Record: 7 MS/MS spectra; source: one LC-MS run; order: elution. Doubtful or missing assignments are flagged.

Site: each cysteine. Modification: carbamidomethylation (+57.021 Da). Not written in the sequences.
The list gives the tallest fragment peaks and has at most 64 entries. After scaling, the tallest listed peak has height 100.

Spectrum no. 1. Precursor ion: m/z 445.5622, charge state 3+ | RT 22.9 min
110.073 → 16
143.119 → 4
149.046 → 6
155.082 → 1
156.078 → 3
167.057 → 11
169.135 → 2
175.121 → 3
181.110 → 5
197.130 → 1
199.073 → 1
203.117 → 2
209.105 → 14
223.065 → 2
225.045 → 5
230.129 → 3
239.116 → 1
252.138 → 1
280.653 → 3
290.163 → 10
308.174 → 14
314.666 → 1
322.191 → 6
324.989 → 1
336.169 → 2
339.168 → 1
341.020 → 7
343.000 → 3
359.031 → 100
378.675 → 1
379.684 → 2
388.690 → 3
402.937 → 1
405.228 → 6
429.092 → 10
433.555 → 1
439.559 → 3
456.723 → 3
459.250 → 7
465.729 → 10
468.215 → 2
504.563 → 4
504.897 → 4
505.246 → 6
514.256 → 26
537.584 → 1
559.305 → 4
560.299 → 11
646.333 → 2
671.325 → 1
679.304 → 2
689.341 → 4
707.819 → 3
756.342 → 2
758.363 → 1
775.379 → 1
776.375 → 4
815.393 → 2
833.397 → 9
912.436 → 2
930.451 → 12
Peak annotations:
- y1 +R, 175.121
- y2 +F, 322.191
- y3 +H, 459.250
- y3++, 230.129
- y4 +T, 560.299
- y4++, 280.653
- y5 +E, 689.341
- y6 +S, 776.375
- y6++, 388.690
- y7 +G, 833.397
- y8 +P, 930.451
- y8++, 465.729
- y9++ +P, 514.256
- b2 +HA, 209.105
- b3 +V, 308.174
- b4 +P, 405.228
- b4++, 203.117
- b6 +PG, 559.305
- b7 +S, 646.333
- b8 +E, 775.379
- y5-H2O, 671.325
- y5-H2O++, 336.169
- y6-H2O, 758.363
- y6-H2O++, 379.684
- y7-H2O, 815.393
- y8-H2O, 912.436
- y8-H2O++, 456.723
- y9-H2O++, 505.246
- b3-H2O, 290.163
- b7-H2O++, 314.666
- a2, 181.110
- parent-H2O+++, 439.559
- int PG, 155.082
- int VP-CO, 169.135
- int VP, 197.130
- int TH, 239.116
- int PPG, 252.138
- int PPGS, 339.168
- int PPGSE, 468.215
- imm(H), 110.073
Peptide: HAVPPGSETHFR (99%)
Elemental formula: C59H87N19O17 | Calculated monoisotopic mass: 1333.6527 Da | Neutral mass: 1333.665 Da

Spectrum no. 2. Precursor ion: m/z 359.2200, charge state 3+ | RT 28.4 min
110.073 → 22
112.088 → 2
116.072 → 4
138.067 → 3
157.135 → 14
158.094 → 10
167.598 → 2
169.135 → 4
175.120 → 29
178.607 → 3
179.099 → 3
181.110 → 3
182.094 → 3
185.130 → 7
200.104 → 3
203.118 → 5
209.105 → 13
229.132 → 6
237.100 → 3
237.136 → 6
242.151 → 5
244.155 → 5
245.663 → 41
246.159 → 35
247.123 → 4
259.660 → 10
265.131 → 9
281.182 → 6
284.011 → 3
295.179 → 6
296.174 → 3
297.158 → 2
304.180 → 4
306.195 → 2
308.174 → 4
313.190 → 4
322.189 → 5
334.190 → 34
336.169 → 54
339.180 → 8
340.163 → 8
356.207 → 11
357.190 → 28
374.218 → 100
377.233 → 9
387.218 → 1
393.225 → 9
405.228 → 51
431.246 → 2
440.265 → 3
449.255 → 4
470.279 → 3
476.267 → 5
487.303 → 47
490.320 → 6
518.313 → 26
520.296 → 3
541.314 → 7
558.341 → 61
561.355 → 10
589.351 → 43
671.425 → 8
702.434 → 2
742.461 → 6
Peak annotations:
- y1 +R, 175.120
- y2 +A, 246.159
- y3 +Q, 374.218
- y4 +I, 487.303
- y4++, 244.155
- y5 +A, 558.341
- y6 +L, 671.425
- y7 +A, 742.461
- y8++ +H, 440.265
- b3 +PVH, 334.190
- b3++, 167.598
- b4 +A, 405.228
- b4++, 203.118
- b5 +L, 518.313
- b5++, 259.660
- b6 +A, 589.351
- b6++, 295.179
- b7 +I, 702.434
- y1-NH3, 158.094
- y2-NH3, 229.132
- y3-H2O, 356.207
- y3-NH3, 357.190
- y3-NH3++, 179.099
- y4-NH3, 470.279
- y5-NH3, 541.314
- b4-H2O, 387.218
- a2, 169.135
- a3, 306.195
- a4, 377.233
- a5, 490.320
- a6, 561.355
- int AL-CO, 157.135
- int HA-CO, 181.110
- int AL, 185.130
- int QA, 200.104
- int HA, 209.105
- int VH, 237.136
- int IQ, 242.151
- int VHA, 308.174
- int AIQ, 313.190
- int HAL, 322.189
- int HALA, 393.225
- imm(H), 110.073
- imm(R-NH3), 112.088
Peptide: PVHALAIQAR (99%)
Elemental formula: C48H82N16O12 | Calculated monoisotopic mass: 1074.6298 Da | Neutral mass: 1074.638 Da

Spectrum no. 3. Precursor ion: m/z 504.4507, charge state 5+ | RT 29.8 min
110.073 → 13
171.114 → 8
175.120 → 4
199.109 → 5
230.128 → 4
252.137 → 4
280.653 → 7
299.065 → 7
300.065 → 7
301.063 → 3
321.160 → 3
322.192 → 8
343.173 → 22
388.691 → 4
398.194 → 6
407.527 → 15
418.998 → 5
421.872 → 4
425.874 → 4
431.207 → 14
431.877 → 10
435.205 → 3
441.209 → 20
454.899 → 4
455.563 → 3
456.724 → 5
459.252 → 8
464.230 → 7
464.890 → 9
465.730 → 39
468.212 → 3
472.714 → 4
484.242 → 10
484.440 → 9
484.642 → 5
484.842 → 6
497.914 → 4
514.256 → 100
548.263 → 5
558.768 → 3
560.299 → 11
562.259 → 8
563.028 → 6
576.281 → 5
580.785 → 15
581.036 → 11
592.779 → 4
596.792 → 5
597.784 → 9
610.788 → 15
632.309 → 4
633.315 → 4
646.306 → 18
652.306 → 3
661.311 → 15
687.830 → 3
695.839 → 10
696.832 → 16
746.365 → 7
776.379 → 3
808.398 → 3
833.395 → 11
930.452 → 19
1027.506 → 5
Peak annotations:
- y1 +R, 175.120
- y2 +F, 322.192
- y3 +H, 459.252
- y3++, 230.128
- y4 +T, 560.299
- y4++, 280.653
- y6 +SE, 776.379
- y6++, 388.691
- y7 +G, 833.395
- y8 +P, 930.452
- y8++, 465.730
- y9 +P, 1027.506
- y9++, 514.256
- y9+++, 343.173
- y8-H2O++, 456.724
- y13-NH3++, 687.830
- int AV, 171.114
- int PPG, 252.137
- int PPGSE, 468.212
- imm(H), 110.073
Peptide: EVLELRNESGGHAVPPGSETHFR (90%)
Elemental formula: C108H168N34O36 | Calculated monoisotopic mass: 2517.2360 Da | Neutral mass: 2517.217 Da

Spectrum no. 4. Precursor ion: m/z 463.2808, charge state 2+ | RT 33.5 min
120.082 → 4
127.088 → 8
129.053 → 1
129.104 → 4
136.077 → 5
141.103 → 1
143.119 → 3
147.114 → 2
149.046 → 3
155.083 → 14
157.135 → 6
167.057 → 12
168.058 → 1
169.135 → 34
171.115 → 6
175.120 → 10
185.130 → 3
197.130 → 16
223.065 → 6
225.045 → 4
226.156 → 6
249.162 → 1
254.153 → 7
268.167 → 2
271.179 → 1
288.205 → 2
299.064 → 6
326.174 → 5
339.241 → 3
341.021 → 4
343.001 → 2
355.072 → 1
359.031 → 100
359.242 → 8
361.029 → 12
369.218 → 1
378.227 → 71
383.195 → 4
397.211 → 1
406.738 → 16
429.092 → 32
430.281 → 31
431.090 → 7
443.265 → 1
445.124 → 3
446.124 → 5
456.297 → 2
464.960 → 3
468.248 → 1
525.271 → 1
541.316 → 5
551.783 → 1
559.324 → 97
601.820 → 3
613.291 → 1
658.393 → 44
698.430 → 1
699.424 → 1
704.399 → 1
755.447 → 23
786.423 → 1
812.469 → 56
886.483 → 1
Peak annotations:
- y1 +R, 175.120
- y2 +I, 288.205
- y3 +A, 359.242
- y4 +A, 430.281
- y5 +E, 559.324
- y6 +V, 658.393
- y7 +P, 755.447
- y7++, 378.227
- y8 +G, 812.469
- y8++, 406.738
- b2 +IG, 171.115
- b3 +P, 268.167
- y2-NH3, 271.179
- y5-H2O, 541.316
- y7-H2O++, 369.218
- a2, 143.119
- int GP-CO, 127.088
- int GP, 155.083
- int AI-CO, 157.135
- int PV-CO, 169.135
- int AI, 185.130
- int PV, 197.130
- int GPV, 254.153
- int PVE, 326.174
- int GPVE, 383.195
- int PVEA, 397.211
- int PVEAA, 468.248
Peptide: IGPVEAAIR (99%)
Elemental formula: C41H72N12O12 | Calculated monoisotopic mass: 924.5393 Da | Neutral mass: 924.547 Da

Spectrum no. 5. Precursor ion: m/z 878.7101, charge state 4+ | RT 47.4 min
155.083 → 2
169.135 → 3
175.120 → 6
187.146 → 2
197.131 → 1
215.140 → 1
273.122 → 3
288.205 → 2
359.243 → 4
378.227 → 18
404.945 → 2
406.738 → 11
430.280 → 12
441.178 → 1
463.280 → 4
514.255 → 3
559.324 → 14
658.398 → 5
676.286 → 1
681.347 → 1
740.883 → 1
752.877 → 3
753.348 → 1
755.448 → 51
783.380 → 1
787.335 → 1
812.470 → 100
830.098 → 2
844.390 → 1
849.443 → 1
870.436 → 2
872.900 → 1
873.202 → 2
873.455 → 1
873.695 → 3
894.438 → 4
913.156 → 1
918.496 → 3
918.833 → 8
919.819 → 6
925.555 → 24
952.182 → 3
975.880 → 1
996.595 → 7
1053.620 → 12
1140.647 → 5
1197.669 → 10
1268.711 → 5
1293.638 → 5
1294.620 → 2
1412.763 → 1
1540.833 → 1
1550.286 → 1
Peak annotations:
- y1 +R, 175.120
- y2 +I, 288.205
- y3 +A, 359.243
- y4 +A, 430.280
- y5 +E, 559.324
- y6 +V, 658.398
- y7 +P, 755.448
- y7++, 378.227
- y8 +G, 812.470
- y8++, 406.738
- y9 +I, 925.555
- y9++, 463.280
- y10 +A, 996.595
- y11 +G, 1053.620
- y12 +S, 1140.647
- y13 +G, 1197.669
- y14 +A, 1268.711
- y16 +GS, 1412.763
- y17 +Q, 1540.833
- b28+++, 919.819
- int GP, 155.083
- int PV-CO, 169.135
- int PV, 197.131
- int QGS, 273.122
Peptide: (+42.01)-SGRLVLGLVSMAGRVCLCQGSAGSGAIGPVEAAIR (90%)
Elemental formula: C147H255N47O46S3 | Calculated monoisotopic mass: 3510.8221 Da | Neutral mass: 3510.811 Da

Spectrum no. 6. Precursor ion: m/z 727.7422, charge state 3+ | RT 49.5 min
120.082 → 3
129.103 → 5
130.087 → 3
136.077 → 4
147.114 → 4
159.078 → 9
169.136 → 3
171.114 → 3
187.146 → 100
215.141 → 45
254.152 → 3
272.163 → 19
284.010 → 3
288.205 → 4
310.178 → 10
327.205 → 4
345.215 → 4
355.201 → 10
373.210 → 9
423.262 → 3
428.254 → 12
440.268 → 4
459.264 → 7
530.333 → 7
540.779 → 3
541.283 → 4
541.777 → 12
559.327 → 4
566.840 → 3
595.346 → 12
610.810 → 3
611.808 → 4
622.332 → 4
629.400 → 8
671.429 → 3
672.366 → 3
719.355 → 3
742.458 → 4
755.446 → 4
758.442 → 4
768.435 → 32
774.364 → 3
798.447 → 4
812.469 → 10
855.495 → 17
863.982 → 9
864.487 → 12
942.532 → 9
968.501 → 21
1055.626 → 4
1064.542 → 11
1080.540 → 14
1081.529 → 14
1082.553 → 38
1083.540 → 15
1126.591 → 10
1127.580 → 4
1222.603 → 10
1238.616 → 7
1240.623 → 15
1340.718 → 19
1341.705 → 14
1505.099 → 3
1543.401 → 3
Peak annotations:
- y2 +LR, 288.205
- y4 +LE, 530.333
- y5 +V, 629.400
- y6 +E, 758.442
- y7 +P, 855.495
- y7++, 428.254
- y8 +S, 942.532
- y9 +L, 1055.626
- y15++, 863.982
- y15++ isotope, 864.487
Peptide: (+43.01)-AAIRTKLEEALSPEVLELR (90%)
Elemental formula: C95H165N27O31 | Calculated monoisotopic mass: 2180.2165 Da | Neutral mass: 2180.205 Da

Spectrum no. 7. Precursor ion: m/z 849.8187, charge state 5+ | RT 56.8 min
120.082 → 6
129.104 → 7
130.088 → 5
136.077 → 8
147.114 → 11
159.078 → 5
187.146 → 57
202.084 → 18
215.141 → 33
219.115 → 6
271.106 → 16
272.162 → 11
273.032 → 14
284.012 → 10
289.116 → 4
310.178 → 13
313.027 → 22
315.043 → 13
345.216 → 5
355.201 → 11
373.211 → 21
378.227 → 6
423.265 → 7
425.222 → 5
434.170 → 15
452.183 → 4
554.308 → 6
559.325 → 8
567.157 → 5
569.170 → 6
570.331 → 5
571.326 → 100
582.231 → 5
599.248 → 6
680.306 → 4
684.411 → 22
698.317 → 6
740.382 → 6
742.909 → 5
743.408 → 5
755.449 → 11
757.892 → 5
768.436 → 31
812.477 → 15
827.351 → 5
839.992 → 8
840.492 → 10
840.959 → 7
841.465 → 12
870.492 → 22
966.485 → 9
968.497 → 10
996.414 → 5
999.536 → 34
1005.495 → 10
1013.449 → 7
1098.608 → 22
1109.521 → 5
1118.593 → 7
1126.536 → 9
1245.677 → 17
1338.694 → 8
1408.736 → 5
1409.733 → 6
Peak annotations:
- y1 +K, 147.114
- y5, 571.326
- y6 +I, 684.411
- y7 +W, 870.492
- y8 +E, 999.536
- y9 +V, 1098.608
- y10 +F, 1245.677
- y11 +Y, 1408.736
- y1-H2O, 129.104
- y1-NH3, 130.088
- a2, 215.141
- int NSS-H2O, 271.106
- int NSS, 289.116
- int PNNV, 425.222
- int NSSY, 452.183
- imm(F), 120.082
- imm(Y), 136.077
- y11 isotope, 1409.733
Peptide: (+42.01)-TVFRGPMSMKEVDEQMLAIQSKNSSYFVEWIPNNVK (60%); else another sequence or form (40%)
Neutral mass: 4244.057 Da

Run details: The biological source of the sample is Homo sapiens. The peptide ions were fragmented by HCD.